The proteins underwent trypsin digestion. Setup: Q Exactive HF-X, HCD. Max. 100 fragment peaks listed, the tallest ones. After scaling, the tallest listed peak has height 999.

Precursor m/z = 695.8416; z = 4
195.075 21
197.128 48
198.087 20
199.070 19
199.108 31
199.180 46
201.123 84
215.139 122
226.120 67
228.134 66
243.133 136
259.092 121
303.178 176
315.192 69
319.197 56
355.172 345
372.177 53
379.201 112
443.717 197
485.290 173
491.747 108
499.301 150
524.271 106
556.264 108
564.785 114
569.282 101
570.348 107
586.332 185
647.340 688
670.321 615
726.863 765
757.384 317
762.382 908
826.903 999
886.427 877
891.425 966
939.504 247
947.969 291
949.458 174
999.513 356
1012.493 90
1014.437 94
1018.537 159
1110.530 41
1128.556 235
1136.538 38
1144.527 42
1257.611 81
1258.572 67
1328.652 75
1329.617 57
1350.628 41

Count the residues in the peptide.
The peptide is 22 residues long.

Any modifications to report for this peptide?
None to report.

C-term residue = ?
R = arginine.

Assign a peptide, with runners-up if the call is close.
* LTREQEELEEALEVERQEHEQR	high, 99%

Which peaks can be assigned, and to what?
  303.178 y2
  569.282 y4
  491.747 y7^2+
  556.264 y8^2+
  670.321 y10^2+
  726.863 y11^2+
  762.382 y12^2+
  826.903 y13^2+
  891.425 y14^2+
  947.969 y15^2+
  1012.493 y16^2+
  215.139 b2
  757.384 b6
  379.201 b6^2+
  886.427 b7
  443.717 b7^2+
  999.513 b8
  1128.556 b9
  564.785 b9^2+
  1257.611 b10
  197.128 b2-18
  243.133 internal EL
  259.092 internal EE
  372.177 internal EEL

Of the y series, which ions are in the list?
y2, y4, y7, y8, y10, y11, y12, y13, y14, y15 and y16.